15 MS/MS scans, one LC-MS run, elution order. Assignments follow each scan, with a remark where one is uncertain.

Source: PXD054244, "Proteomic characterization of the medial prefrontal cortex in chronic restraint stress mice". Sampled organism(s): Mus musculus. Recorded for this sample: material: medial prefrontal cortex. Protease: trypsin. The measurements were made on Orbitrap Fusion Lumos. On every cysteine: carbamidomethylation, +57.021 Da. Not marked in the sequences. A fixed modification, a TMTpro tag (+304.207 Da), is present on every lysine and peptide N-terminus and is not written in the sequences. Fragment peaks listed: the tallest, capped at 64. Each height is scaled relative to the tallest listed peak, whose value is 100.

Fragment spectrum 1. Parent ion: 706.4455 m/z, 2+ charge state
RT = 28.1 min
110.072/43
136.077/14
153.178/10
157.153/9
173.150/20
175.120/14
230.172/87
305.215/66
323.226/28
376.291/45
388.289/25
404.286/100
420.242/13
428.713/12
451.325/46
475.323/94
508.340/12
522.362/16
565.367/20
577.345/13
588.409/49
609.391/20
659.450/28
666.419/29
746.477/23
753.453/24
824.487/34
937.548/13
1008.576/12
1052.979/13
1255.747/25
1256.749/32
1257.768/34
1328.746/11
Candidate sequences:
#1 VAIASTNK (prob. 0.99)
Species: Mus musculus
Matched peaks: 305.215: tag ion | 376.291: a1 | 404.286: b1 | 451.325: y1 | 475.323: b2 | 565.367: y2 | 588.409: b3 | 659.450: b4 | 666.419: y3 | 746.477: b5 | 753.453: y4 | 824.487: y5

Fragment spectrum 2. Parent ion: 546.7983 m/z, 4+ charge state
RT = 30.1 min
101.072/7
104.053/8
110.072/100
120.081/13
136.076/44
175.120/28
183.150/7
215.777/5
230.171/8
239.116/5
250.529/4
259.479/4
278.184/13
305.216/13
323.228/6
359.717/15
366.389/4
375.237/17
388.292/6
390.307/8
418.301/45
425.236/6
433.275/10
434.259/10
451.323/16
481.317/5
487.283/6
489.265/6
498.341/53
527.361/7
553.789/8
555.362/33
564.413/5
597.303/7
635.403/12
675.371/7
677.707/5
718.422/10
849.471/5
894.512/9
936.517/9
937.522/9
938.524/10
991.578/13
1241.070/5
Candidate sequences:
#1 LHYMQESPGTTHPLLR (prob. 0.99)
Species: Mus musculus
Matched peaks: 101.072: imm Q | 104.053: imm M | 110.072: imm H | 136.076: imm Y | 175.120: y1 | 239.116: internal-TH | 278.184: b2++ | 305.216: tag ion | 359.717: b3++ | 390.307: a1 | 418.301: b1 | 425.236: b4++ | 481.317: y4-NH3 | 487.283: y9-H2O++ | 489.265: b5++ | 498.341: y4 | 527.361: a2 | 553.789: b6++ | 555.362: b2 | 597.303: b7++ | 635.403: y5 | 718.422: b3 | 849.471: b4 | 894.512: y8 | 991.578: y9

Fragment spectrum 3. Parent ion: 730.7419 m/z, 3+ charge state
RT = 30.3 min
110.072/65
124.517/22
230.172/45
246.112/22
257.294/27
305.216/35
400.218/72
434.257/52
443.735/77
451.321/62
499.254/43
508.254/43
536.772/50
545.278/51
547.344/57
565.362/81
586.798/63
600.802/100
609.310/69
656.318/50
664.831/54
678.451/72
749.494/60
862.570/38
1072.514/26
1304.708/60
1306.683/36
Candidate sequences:
#1 ELHDSEGQQLALNK (prob. 0.99)
Species: Mus musculus
Matched peaks: 110.072: imm H | 305.216: tag ion | 400.218: b4++ | 434.257: b1 | 443.735: b5++ | 451.321: y1 | 499.254: b6-H2O++ | 508.254: b6++ | 536.772: b7++ | 547.344: b2 | 565.362: y2 | 600.802: b8++ | 656.318: b9-NH3++ | 664.831: b9++ | 678.451: y3 | 749.494: y4 | 862.570: y5 | 1072.514: b7

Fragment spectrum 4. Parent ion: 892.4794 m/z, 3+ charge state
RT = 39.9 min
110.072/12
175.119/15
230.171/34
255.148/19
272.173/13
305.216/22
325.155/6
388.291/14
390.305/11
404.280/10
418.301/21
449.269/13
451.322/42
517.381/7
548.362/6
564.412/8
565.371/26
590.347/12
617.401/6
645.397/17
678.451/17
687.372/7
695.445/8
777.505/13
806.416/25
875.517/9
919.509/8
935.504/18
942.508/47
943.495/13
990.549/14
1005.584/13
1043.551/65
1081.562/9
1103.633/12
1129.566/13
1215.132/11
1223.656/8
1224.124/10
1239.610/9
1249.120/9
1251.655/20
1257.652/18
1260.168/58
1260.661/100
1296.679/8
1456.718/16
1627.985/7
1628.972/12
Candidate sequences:
#1 LGDSELALVCSQRPASLSQSPR (prob. 0.90)
Species: Mus musculus
Matched peaks: 175.119: y1 | 255.148: y2-NH3 | 272.173: y2 | 305.216: tag ion | 390.305: a1 | 418.301: b1 | 590.347: b3 | 687.372: y6 | 806.416: b5 | 919.509: b6 | 935.504: y17++ | 942.508: y9 | 990.549: b7 | 1043.551: y19++ | 1103.633: b8 | 1129.566: y21++ | 1296.679: y12-NH3 | 1456.718: y13-NH3

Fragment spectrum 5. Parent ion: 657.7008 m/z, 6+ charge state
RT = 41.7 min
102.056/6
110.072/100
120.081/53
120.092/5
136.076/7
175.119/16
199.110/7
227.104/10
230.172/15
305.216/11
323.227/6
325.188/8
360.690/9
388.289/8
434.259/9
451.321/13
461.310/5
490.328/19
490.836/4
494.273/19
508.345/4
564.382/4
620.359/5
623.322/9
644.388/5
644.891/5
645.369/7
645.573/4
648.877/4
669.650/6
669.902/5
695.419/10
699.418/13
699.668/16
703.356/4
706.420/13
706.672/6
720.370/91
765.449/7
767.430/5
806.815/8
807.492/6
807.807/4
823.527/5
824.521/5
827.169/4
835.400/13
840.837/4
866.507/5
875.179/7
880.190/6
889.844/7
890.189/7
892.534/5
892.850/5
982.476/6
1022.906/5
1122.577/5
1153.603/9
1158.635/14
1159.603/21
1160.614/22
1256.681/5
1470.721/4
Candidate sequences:
#1 EIKPPFKPAVGRPEDTFHFDPEFTAR (prob. 0.90)
Matched peaks: 102.056: imm E | 110.072: imm H | 120.081: imm F | 175.119: y1 | 199.110: internal-PE-CO | 227.104: internal-PE | 305.216: tag ion | 325.188: internal-PAVG | 360.690: y6++ | 434.259: b1 | 490.328: b3++ | 494.273: y4 | 623.322: y5 | 720.370: y6 | 835.400: y7 | 892.534: b16+++ | 982.476: y8

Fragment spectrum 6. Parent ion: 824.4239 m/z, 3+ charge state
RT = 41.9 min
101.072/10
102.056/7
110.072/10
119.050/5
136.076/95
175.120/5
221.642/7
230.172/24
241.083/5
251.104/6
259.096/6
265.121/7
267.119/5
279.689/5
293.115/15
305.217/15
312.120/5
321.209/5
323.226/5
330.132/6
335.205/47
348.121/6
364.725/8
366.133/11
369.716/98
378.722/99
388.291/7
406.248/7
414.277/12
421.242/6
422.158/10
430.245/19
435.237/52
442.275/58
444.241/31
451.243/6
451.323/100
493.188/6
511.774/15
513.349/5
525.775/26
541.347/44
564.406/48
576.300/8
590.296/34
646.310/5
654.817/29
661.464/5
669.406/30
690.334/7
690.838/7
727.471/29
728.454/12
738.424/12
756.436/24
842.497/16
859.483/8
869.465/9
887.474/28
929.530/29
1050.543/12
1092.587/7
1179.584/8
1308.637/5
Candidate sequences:
#1 HVQSMYEEAYSDYLK (prob. 0.99)
Species: Mus musculus
Matched peaks: 101.072: imm Q | 102.056: imm E | 110.072: imm H | 136.076: imm Y | 221.642: b1++ | 241.083: internal-EE-H2O | 251.104: internal-YS | 259.096: internal-EE | 265.121: internal-YE-CO | 293.115: internal-YE | 305.217: tag ion | 312.120: internal-EEA-H2O | 330.132: internal-EEA | 335.205: b3++ | 348.121: internal-YSD-H2O | 366.133: internal-YSD | 369.716: b4-H2O++ | 378.722: b4++ | 414.277: a1 | 422.158: internal-YEE | 435.237: b5-H2O++ | 442.275: b1 | 444.241: b5++ | 451.323: y1 | 513.349: a2 | 525.775: b6++ | 541.347: b2 | 564.406: y2 | 590.296: b7++ | 646.310: b8-NH3++ | 654.817: b8++ | 669.406: b3 | 690.334: b9++ | 690.838: b9++ M+1 | 727.471: y3 | 738.424: b4-H2O | 756.436: b4 | 842.497: y4 | 859.483: a5 | 869.465: b5-H2O | 887.474: b5 | 929.530: y5 | 1050.543: b6 | 1092.587: y6 | 1179.584: b7 | 1308.637: b8

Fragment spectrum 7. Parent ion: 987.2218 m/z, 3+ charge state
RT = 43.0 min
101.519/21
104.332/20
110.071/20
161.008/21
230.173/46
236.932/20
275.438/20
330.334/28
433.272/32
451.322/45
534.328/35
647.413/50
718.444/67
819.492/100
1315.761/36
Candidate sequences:
#1 QTLATPAMGDIQIGMEDKK (prob. 0.90)
Species: Mus musculus
Matched peaks: 433.272: b1 | 451.322: y1 | 534.328: b2 | 647.413: b3 | 718.444: b4 | 819.492: b5 | 1315.761: y6

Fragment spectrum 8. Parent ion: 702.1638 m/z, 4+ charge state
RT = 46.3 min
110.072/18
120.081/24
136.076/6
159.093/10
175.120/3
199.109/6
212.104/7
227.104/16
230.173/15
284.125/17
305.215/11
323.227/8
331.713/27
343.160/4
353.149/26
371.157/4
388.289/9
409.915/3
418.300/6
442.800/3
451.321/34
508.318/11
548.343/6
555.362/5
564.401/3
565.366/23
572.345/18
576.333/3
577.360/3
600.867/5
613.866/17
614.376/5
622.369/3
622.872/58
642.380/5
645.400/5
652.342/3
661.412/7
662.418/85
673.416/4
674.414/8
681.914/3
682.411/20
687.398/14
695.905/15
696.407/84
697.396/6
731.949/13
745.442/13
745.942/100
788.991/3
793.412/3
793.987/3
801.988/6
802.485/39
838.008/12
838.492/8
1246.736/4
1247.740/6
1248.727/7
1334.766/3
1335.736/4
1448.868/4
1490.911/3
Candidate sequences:
#1 KFMQTFVLAPEGSVPNK (prob. 0.99)
Species: Mus musculus
Matched peaks: 120.081: imm F | 199.109: internal-PE-CO | 212.104: internal-PN | 227.104: internal-PE | 284.125: internal-PEG | 305.215: tag ion | 331.713: y3++ | 371.157: internal-PEGS | 442.800: b2++ | 451.321: y1 | 508.318: b3++ | 548.343: y2-NH3 | 565.366: y2 | 572.345: b4++ | 613.866: b5-H2O++ | 622.872: b5++ | 662.418: y3 | 687.398: b6-H2O++ | 696.407: b6++ | 745.942: b7++ | 802.485: b8++ | 838.008: b9++

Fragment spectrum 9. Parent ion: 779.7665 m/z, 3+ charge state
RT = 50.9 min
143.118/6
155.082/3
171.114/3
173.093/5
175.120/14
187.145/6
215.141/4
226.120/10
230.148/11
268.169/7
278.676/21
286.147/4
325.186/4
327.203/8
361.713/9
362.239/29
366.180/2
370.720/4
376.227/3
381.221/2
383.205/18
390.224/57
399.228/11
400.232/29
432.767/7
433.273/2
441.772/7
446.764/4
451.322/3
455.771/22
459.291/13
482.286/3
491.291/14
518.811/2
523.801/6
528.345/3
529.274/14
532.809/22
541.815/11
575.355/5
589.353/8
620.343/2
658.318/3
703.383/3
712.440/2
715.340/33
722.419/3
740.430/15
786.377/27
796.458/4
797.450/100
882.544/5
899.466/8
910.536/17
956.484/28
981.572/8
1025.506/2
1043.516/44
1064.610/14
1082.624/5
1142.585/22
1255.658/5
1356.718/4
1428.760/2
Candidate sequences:
#1 GPPPSGIATLVSGIAGEEPQR (prob. 0.99)
Species: Mus musculus
Matched peaks: 143.118: internal-GI-CO | 155.082: internal-AT-H2O | 171.114: internal-GI | 173.093: internal-AT | 175.120: y1 | 187.145: internal-TL-CO | 215.141: internal-TL | 226.120: internal-PQ | 362.239: b1 | 383.205: y3-NH3 | 400.232: y3 | 459.291: b2 | 528.345: a3 | 529.274: y4 | 658.318: y5 | 715.340: y6 | 722.419: b5-H2O | 740.430: b5 | 786.377: y7 | 797.450: b6 | 882.544: a7 | 899.466: y8 | 910.536: b7 | 956.484: y9 | 981.572: b8 | 1025.506: y10-H2O | 1043.516: y10 | 1064.610: b9-H2O | 1082.624: b9 | 1142.585: y11 | 1255.658: y12 | 1356.718: y13

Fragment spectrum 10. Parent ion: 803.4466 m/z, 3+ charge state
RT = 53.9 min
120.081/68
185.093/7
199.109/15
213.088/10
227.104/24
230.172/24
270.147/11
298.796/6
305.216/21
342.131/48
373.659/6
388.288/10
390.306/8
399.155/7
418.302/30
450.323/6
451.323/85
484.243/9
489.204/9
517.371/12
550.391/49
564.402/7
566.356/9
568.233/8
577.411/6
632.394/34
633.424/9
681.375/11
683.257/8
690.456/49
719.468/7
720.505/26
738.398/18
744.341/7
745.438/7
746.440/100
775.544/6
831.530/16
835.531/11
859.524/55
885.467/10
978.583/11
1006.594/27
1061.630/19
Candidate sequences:
#1 LVDNIFPEDPEDGLVK (prob. 0.99)
Species: Mus musculus
Matched peaks: 120.081: imm F | 185.093: internal-DP-CO | 199.109: internal-PE-CO | 213.088: internal-DP | 227.104: internal-PE | 305.216: tag ion | 342.131: internal-PED | 390.306: a1 | 399.155: internal-PEDG | 418.302: b1 | 451.323: y1 | 489.204: internal-FPED | 517.371: b2 | 550.391: y2 | 632.394: b3 | 683.257: internal-PEDPED | 720.505: y4 | 746.440: b4 | 831.530: a5 | 835.531: y5 | 859.524: b5 | 1006.594: b6 | 1061.630: y7

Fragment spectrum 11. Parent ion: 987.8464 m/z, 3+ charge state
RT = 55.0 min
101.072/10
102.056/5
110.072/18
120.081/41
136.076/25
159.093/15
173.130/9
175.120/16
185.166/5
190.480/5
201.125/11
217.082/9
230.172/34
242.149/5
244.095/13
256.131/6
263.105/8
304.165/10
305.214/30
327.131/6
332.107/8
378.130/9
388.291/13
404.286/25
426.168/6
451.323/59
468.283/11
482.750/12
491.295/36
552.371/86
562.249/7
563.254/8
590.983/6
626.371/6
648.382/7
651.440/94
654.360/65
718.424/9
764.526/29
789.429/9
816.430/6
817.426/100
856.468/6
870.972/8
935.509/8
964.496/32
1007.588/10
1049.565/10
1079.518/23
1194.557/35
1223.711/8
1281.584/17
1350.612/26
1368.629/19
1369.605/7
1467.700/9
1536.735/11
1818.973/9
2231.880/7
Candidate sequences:
#1 WYYFDDSSVSLASEDQIVTK (prob. 0.99)
Species: Mus musculus
Matched peaks: 101.072: imm Q | 102.056: imm E | 120.081: imm F | 136.076: imm Y | 159.093: imm W | 173.130: internal-SL-CO | 201.125: internal-SL | 217.082: internal-SE | 244.095: internal-DQ | 263.105: internal-FD | 305.214: tag ion | 378.130: internal-FDD | 426.168: internal-YFD | 451.323: y1 | 491.295: b1 | 552.371: y2 | 626.371: a2 | 651.440: y3 | 654.360: b2 | 764.526: y4 | 789.429: a3 | 817.426: b3 | 964.496: b4 | 1079.518: b5 | 1194.557: b6 | 1281.584: b7 | 1350.612: b8-H2O | 1368.629: b8

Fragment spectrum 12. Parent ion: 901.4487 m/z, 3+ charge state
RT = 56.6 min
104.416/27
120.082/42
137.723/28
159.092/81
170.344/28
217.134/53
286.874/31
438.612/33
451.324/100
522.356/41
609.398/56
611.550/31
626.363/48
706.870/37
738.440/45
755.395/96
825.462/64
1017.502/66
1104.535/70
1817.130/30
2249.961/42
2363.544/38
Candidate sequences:
#1 ASYEFDSPFWDDISESAK (prob. 0.90)
Species: Mus musculus
Matched peaks: 120.082: imm F | 159.092: imm W | 451.324: y1 | 522.356: y2 | 609.398: y3 | 626.363: b3 | 738.440: y4 | 755.395: b4 | 825.462: y5 | 1017.502: b6 | 1104.535: b7

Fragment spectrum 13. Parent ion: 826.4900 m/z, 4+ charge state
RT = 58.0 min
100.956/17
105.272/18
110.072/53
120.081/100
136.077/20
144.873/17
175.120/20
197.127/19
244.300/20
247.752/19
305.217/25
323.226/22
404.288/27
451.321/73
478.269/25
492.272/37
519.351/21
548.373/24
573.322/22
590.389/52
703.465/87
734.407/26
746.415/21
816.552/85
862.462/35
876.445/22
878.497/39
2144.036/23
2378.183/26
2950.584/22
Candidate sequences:
#1 LTALLLPPDPIVINHVISVDPSDQK (prob. 0.90)
Species: Mus musculus
Matched peaks: 110.072: imm H | 305.217: tag ion | 451.321: y1 | 519.351: b2 | 590.389: b3 | 703.465: b4 | 816.552: b5 | 878.497: y5

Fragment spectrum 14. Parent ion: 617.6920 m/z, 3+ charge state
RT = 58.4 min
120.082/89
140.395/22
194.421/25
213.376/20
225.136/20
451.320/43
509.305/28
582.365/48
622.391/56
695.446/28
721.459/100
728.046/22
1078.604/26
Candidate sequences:
#1 GFLVFAGCLMK (prob. 0.99)
Species: Mus musculus
Matched peaks: 120.082: imm F | 451.320: y1 | 509.305: b2 | 582.365: y2 | 622.391: b3 | 695.446: y3 | 721.459: b4

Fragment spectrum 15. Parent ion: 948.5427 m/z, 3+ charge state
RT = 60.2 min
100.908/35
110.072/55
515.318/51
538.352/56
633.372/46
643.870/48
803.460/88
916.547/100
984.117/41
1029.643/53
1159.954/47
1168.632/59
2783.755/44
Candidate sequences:
#1 AQELGLLQEYLLALTTEDHLLR (prob. 0.60)
Matched peaks: 110.072: imm H | 538.352: y4 | 803.460: b5 | 916.547: b6 | 1029.643: b7 | 1168.632: y10